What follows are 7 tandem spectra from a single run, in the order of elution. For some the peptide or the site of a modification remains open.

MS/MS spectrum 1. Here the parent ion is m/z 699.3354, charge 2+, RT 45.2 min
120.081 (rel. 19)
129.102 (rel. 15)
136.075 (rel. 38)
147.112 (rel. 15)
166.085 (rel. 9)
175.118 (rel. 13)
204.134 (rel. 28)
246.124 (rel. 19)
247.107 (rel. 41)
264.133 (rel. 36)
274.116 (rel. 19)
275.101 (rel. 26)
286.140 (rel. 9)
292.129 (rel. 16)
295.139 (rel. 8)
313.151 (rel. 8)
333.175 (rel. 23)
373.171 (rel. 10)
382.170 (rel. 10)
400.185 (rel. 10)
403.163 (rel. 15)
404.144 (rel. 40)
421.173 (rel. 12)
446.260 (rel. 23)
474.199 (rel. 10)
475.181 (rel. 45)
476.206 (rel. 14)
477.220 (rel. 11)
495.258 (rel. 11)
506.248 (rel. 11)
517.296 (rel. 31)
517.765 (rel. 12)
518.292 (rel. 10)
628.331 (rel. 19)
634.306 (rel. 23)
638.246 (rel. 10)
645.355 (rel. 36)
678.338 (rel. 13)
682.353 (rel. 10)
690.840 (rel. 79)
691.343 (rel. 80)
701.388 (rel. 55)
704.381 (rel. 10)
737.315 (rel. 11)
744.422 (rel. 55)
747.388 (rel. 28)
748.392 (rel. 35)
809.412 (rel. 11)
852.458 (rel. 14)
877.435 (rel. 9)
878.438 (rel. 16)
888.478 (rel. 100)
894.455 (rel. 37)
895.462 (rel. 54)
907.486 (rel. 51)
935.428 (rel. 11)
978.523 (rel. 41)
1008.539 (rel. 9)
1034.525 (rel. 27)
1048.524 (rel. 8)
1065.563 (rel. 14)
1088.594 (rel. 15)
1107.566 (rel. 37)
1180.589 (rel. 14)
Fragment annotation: 175.118: y1 | 506.248: y3 | 634.306: y4 | 747.388: y5 | 894.455: y6 | 877.435: y6-NH3 | 120.081: imm F
Potential peptides:
1) MSDGLFLQK[Carbamyl]C[Carbamidomethyl]R (0.40)

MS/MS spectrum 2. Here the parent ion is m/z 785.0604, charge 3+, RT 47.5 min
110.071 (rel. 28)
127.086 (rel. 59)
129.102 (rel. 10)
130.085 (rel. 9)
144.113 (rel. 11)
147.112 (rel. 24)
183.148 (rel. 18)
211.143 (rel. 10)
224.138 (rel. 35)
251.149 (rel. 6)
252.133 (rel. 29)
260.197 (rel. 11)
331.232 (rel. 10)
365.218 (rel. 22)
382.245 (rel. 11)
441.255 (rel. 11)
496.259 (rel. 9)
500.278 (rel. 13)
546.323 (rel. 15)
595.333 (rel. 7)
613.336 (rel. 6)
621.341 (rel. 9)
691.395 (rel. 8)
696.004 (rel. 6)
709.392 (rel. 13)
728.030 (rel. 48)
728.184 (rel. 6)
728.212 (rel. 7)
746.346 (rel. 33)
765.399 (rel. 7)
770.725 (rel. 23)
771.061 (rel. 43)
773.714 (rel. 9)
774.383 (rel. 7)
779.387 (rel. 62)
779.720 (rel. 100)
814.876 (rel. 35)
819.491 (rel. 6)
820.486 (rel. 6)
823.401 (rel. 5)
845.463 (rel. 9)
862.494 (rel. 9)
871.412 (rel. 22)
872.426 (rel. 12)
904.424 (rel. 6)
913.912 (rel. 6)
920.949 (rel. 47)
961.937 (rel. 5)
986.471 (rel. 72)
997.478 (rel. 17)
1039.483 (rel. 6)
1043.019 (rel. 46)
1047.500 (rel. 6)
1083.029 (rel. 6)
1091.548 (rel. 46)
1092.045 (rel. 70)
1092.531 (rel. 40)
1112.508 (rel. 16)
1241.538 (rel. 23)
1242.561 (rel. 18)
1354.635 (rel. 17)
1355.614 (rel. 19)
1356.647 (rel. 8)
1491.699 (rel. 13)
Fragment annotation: 147.112: y1 | 260.197: y2 | 331.232: y3 | 546.323: y5 | 709.392: y6 | 997.478: y8 | 1112.508: y9 | 1241.538: y10 | 1354.635: y11 | 1491.699: y12 | 746.346: y12 2+ | 814.876: y13 2+ | 871.412: y14 2+ | 920.949: y15 2+ | 986.471: y16 2+ | 1043.019: y17 2+ | 1091.548: y18 2+ | 728.030: y18 3+ | 382.245: b3 | 862.494: b7 | 500.278: b8 2+ | 621.341: b10 2+ | 904.424: b14 2+ | 1047.500: b17 2+ | 129.102: y1-H2O | 130.085: y1-NH3 | 1083.029: y18-NH3 2+ | 251.149: b2-H2O | 252.133: b2-NH3 | 365.218: b3-NH3 | 496.259: b4-NH3 | 595.333: b5-NH3 | 845.463: b7-NH3 | 144.113: a1 | 779.387: prec-NH3 3+ | 183.148: internal PL-CO | 211.143: internal PL | 441.255: internal PLMV | 691.395: internal PLMVIH | 110.071: imm H | 779.720: prec-NH3 3+ isotope | 1092.045: y18 2+ isotope
Potential peptides:
1) K[Carbamyl]PLMVIHHLEDC[Carbamidomethyl]QYSQALK (0.85)
Monoisotopic mass: 2352.1719 Da; From protein: Anterior gradient protein 3 (AGR3, Q8TD06); Taxon: Homo sapiens; Residues the ladder does not order: C12-Q13, S15-Q16

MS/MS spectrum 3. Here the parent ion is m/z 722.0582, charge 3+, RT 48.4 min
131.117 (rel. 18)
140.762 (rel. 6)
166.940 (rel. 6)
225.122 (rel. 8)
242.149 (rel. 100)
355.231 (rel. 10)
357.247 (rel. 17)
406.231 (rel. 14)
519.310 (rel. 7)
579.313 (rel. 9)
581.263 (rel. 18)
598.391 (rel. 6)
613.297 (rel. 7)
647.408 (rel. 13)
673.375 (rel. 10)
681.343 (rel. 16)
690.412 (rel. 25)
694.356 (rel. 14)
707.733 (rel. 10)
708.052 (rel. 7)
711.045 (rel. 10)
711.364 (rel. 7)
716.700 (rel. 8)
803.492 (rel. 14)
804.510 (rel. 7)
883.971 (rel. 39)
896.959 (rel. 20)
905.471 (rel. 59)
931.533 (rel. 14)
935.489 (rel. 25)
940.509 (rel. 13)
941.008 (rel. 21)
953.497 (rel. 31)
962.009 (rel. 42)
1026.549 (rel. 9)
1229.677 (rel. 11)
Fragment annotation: 406.231: y4 | 519.310: y5 | 690.412: y6 | 803.492: y7 | 1229.677: y11 | 905.471: y16 2+ | 962.009: y17 2+ | 242.149: b2 | 355.231: b3 | 935.489: b8 | 681.343: b12 2+ | 896.959: y16-NH3 2+ | 953.497: y17-NH3 2+ | 225.122: b2-NH3 | 581.263: internal PRPDD
Potential peptides:
1) IQIPRPDDPSNQIK[Carbamyl]ITGTK (0.40)

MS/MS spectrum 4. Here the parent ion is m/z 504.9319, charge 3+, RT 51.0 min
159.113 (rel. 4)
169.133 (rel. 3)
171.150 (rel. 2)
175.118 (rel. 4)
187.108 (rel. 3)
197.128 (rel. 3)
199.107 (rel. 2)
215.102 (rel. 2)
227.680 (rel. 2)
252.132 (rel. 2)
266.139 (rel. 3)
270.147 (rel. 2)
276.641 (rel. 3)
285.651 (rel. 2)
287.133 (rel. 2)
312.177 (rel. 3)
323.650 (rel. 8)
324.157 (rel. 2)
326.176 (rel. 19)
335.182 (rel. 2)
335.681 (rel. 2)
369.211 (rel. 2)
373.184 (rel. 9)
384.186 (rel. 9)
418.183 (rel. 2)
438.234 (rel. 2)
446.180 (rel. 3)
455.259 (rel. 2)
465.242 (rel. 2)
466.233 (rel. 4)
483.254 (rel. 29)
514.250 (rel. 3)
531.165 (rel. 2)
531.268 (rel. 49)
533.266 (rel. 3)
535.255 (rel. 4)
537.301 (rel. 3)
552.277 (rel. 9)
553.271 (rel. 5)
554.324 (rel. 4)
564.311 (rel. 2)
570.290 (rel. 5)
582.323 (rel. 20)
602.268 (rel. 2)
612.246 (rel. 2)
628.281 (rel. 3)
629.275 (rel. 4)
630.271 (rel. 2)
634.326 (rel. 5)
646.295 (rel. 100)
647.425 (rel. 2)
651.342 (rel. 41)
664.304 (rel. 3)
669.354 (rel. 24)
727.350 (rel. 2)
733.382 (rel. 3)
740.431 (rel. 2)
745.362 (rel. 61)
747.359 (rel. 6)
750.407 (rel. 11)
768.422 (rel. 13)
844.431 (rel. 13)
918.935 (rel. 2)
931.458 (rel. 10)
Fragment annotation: 175.118: y1 | 418.183: y3 | 531.268: y4 | 266.139: y4 2+ | 646.295: y5 | 323.650: y5 2+ | 745.362: y6 | 373.184: y6 2+ | 844.431: y7 | 931.458: y8 | 466.233: y8 2+ | 197.128: b2 | 369.211: b4 | 483.254: b5 | 582.323: b6 | 669.354: b7 | 768.422: b8 | 628.281: y5-H2O | 727.350: y6-H2O | 465.242: b5-H2O | 564.311: b6-H2O | 651.342: b7-H2O | 750.407: b8-H2O | 169.133: a2 | 455.259: a5 | 554.324: a6 | 740.431: a8 | 159.113: internal VS-CO | 187.108: internal VS | 199.107: internal PT | 215.102: internal VD | 287.133: internal TAN | 384.186: internal PTAN
Potential peptides:
1) VPTANVSVVDLT[Dehydrated]C[Carbamidomethyl]R (0.90)
Monoisotopic mass: 1511.7766 Da; From protein: Glyceraldehyde-3-phosphate dehydrogenase (GAPDH, P04406); Taxon: Homo sapiens; Residues the ladder does not order: V1-P2, T3-A4, T12-C13

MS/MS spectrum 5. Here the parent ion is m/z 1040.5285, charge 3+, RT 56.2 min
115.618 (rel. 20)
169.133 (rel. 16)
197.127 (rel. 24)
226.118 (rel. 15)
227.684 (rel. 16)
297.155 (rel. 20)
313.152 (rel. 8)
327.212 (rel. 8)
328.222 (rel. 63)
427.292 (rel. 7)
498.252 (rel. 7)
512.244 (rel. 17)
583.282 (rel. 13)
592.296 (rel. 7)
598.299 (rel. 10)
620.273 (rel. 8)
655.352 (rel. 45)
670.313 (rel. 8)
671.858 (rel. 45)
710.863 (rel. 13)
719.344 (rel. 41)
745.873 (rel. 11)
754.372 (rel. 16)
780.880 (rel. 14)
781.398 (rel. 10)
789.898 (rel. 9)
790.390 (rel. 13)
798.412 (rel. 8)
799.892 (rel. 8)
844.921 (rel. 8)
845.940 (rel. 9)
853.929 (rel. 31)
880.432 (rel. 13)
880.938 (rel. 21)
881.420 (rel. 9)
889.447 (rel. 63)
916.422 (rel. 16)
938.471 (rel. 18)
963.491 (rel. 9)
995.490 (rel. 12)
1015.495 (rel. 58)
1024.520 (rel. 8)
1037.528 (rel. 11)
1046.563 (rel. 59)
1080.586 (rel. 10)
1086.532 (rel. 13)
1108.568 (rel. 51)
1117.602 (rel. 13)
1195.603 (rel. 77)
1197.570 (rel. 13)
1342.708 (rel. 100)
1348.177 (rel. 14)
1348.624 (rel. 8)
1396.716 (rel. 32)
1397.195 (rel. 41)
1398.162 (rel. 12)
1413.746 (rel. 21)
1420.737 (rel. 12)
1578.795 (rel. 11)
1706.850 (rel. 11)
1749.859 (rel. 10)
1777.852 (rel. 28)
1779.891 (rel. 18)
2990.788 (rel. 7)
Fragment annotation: 328.222: y3 | 427.292: y4 | 1046.563: y10 | 1117.602: y11 | 1342.708: y13 | 671.858: y13 2+ | 1413.746: y14 | 1397.195: y29 2+ | 327.212: b3 | 655.352: b7 | 938.471: b10 | 995.490: b11 | 498.252: b11 2+ | 1108.568: b12 | 1195.603: b13 | 598.299: b13 2+ | 1420.737: b15 | 710.863: b15 2+ | 754.372: b16 2+ | 1578.795: b17 | 789.898: b17 2+ | 1706.850: b18 | 853.929: b18 2+ | 889.447: b19 2+ | 1037.528: b22 2+ | 798.412: y16-NH3 2+ | 745.873: b16-NH3 2+ | 780.880: b17-H2O 2+ | 844.921: b18-H2O 2+ | 880.432: b19-H2O 2+ | 880.938: b19-NH3 2+ | 1080.586: a12 | 169.133: internal VP-CO | 197.127: internal VP | 226.118: internal PQ | 297.155: internal QAP | 313.152: internal SPQ | 512.244: internal PQSAQ | 583.282: internal PQSAQA
Potential peptides:
1) RVASGPSPGEGISPQSAQAPQAPGDNHVVPVL (0.90)
Monoisotopic mass: 3118.5796 Da; From protein: Major vault protein (MVP, Q14764); Taxon: Homo sapiens; Residues the ladder does not order: R1-A3, S4-S7, P8-E10, P14-Q15, P20-Q21, P23-V28, P30-L32

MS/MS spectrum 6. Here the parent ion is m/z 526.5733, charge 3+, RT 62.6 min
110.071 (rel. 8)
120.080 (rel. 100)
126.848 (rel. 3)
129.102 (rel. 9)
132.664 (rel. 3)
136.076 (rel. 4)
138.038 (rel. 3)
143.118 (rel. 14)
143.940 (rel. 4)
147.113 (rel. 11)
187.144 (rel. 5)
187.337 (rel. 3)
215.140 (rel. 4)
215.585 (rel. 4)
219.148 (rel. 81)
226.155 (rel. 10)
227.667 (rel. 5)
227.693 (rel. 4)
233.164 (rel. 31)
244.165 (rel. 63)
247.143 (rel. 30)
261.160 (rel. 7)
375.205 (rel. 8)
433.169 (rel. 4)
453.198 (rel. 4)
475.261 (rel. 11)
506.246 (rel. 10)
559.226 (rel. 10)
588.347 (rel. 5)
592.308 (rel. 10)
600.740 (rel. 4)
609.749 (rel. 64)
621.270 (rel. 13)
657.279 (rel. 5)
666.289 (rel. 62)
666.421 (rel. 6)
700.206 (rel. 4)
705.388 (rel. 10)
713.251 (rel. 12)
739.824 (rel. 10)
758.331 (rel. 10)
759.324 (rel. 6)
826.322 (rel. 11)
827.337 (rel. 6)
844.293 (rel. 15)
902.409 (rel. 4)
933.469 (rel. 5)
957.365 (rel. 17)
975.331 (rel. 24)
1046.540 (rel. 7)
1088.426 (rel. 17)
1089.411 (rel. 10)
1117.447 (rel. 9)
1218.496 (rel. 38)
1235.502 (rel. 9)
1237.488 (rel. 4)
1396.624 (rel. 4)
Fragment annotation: 147.113: y1 | 244.165: y2 | 375.205: y3 | 506.246: y4 | 621.270: y5 | 758.331: y6 | 453.198: y7 2+ | 1117.447: y9 | 559.226: y9 2+ | 1218.496: y10 | 609.749: y10 2+ | 666.289: y11 2+ | 739.824: y12 2+ | 247.143: b2 | 129.102: y1-H2O | 226.155: y2-H2O | 600.740: y10-H2O 2+ | 657.279: y11-H2O 2+ | 219.148: a2 | 187.144: internal IT-CO | 215.140: internal IT | 233.164: internal FI-CO | 261.160: internal FI | 110.071: imm H | 120.080: imm F
Potential peptides:
1) VFITD[Dehydrated]DFHDMMPK (0.45)
2) VFITDD[Dehydrated]FHDMMPK (0.45)
The site of the modification is ambiguous.
From protein: Endoplasmin (HSP90B1, P14625); Taxon: Homo sapiens

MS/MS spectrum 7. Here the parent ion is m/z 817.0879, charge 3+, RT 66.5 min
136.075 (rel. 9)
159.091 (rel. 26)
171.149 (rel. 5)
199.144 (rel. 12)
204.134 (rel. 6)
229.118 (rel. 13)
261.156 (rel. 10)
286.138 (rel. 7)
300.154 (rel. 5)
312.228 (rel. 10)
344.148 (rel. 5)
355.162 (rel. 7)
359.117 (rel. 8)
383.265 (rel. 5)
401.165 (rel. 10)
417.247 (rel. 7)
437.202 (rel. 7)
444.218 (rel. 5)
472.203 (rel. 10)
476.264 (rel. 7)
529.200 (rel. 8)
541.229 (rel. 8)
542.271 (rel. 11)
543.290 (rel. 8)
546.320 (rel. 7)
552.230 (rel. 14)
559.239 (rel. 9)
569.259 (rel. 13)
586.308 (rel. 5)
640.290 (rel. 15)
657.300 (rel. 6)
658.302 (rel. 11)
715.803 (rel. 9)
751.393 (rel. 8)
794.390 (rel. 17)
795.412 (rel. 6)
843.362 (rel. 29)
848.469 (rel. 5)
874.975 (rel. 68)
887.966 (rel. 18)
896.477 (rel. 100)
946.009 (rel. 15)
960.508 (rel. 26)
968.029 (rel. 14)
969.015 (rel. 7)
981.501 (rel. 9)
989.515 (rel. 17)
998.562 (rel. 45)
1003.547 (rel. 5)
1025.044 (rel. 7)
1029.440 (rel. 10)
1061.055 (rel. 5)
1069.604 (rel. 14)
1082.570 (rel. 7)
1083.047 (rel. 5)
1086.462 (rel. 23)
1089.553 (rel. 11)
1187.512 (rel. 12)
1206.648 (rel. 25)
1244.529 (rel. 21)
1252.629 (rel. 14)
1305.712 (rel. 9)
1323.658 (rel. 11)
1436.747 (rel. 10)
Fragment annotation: 204.134: y2 | 261.156: y3 | 417.247: y5 | 998.562: y11 | 1069.604: y12 | 1206.648: y13 | 1305.712: y14 | 896.477: y18 2+ | 946.009: y19 2+ | 989.515: y20 2+ | 1025.044: y21 2+ | 1082.570: y22 2+ | 286.138: b3 | 401.165: b4 | 472.203: b5 | 559.239: b6 | 658.302: b7 | 887.966: y18-NH3 2+ | 541.229: b6-H2O | 640.290: b7-H2O | 794.390: b16-H2O 2+ | 229.118: internal DL | 300.154: internal LDA
Potential peptides:
1) GDLDASVPSMK[Carbamyl]VHAPGLNLSGVGGK (0.85)
Monoisotopic mass: 2448.2431 Da; From protein: Neuroblast differentiation-associated protein AHNAK (AHNAK, Q09666); Taxon: Homo sapiens; Residues the ladder does not order: G1-L3, P8-K11, P15-S20, G21-V22, G24-K25

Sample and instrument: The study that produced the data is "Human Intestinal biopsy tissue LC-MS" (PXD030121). The sample was obtained from Homo sapiens. Sample conditions: material: colon biopsy tissue; clinical group: severe ulcerative colitis; treatment: none (no infliximab history). The sample was digested using trypsin. The mass spectrometer used was Orbitrap Exploris 480, with HCD as the fragmentation method.